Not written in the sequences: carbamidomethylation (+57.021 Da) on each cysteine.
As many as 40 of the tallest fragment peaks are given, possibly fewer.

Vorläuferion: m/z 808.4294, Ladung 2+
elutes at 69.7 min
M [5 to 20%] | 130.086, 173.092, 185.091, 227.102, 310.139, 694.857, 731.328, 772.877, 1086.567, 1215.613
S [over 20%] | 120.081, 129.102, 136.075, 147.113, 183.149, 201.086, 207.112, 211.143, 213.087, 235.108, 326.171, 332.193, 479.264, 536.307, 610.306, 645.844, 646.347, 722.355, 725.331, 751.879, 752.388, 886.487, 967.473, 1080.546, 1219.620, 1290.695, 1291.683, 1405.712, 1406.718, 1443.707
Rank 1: LPDPLLK(gg)DMFGQK
Confidence: very strong
Precursor error: +0.2 ppm
Share of listed intensity explained: 71%
Bond coverage: 10 of 12
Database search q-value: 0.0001
Protein: Lysosomal acid lipase/cholesteryl ester hydrolase (Lipa, Q9Z0M5)
Organism: Mus musculus
Measured neutral mass: 1614.844 Da
Order not fixed by the main ion series: P4-L5, G11-Q12
Interpreted peaks: 120.081 -> F immonium; 129.102 -> y(1)-H2O; 130.086 -> y(1)-NH3; 147.113 -> y(1); 183.149 -> a(2); 185.091 -> internal-PD-CO; 211.143 -> b(2); 213.087 -> internal-PD; 310.139 -> internal-PDP; 326.171 -> b(3); 332.193 -> y(3); 479.264 -> y(4); 536.307 -> b(5); 610.306 -> y(5); 645.844 -> y(10)++; 646.347 -> y(10)++ iso1; 694.857 -> y(11)-NH3++; 725.331 -> y(6); 751.879 -> y(12)++; 752.388 -> y(12)++ iso1; 967.473 -> y(7); 1080.546 -> y(8); 1290.695 -> y(10); 1405.712 -> y(11); 1406.718 -> y(11) iso1

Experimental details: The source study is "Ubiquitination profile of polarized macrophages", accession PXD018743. Sample origin: Mus musculus. The study profiles protein ubiquitination in mouse macrophages polarized by different stimuli. Macrophages treated with PBS (control), LPS (pro-inflammatory) or IL-4 (alternative stimulation) were subjected to ubiquitin-remnant (K-ε-GG) peptide enrichment and label-free LC-MS/MS, one run per condition. The sample: material: macrophages; treatment: vehicle (PBS); extract: K-ε-GG ubiquitin remnant peptide enrichment. Protease used: trypsin. These are HCD spectra acquired on Q Exactive.